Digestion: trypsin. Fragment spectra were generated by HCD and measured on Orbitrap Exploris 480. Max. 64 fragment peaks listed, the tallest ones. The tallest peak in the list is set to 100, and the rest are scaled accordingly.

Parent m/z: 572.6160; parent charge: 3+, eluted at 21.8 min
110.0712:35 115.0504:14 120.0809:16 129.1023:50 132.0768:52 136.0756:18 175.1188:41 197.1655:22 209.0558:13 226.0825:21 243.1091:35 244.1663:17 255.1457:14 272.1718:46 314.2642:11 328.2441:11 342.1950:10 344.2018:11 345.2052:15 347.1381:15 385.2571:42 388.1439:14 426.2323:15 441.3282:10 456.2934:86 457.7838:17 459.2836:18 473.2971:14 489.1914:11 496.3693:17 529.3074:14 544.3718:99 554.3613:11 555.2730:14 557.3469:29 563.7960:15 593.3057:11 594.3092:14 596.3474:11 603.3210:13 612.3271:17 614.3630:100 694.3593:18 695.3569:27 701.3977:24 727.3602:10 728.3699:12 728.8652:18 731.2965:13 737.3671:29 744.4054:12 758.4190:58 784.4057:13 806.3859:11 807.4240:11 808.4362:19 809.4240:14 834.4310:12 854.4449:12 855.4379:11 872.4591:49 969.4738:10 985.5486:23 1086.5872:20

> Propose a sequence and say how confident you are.
NQFCHTLNGSGTALPR (0.99)

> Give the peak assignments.
ion	m/z
H immonium	110.0712
F immonium	120.0809
y1	175.1188
b2-17	226.0825
b2	243.1091
y2-17	255.1457
y2	272.1718
y7-18^2	342.1950
y3	385.2571
internal-FCH	388.1439
y4	456.2934
internal-FCHT	489.1914
y5	557.3469
y6-18	596.3474
y12-18^2	603.3210
y12^2	612.3271
y6	614.3630
y7	701.3977
y14-18^2	728.3699
y14-17^2	728.8652
b6	731.2965
y14^2	737.3671
y8	758.4190
y9-18	854.4449
y9-17	855.4379
y9	872.4591
y10	985.5486
y11	1086.5872

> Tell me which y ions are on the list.
y1, y2, y3, y4, y5, y6, y7, y8, y9, y10, y11, y12 and y14.

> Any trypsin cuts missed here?
No missed sites.

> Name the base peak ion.
That peak, m/z 614.3630, is y6: the last 6 residues (GTALPR), charge 1+.

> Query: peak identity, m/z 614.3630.
The ion observed at m/z 614.3630 is y6. It represents the last 6 residues (GTALPR), charge 1+.